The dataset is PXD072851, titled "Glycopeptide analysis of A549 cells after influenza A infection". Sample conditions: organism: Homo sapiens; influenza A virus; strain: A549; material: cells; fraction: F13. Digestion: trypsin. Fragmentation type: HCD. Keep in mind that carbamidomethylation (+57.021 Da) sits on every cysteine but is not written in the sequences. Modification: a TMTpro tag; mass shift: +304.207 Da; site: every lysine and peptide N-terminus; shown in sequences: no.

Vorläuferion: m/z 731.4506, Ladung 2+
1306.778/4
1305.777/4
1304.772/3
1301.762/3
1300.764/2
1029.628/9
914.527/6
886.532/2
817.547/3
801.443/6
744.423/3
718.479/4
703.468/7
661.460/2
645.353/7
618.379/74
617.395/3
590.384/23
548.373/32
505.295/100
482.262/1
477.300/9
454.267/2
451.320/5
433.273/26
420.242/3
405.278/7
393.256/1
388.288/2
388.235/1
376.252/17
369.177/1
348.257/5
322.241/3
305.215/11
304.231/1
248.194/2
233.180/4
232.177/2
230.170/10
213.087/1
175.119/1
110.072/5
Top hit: not identified
Precursor neutral mass: 1460.887 Da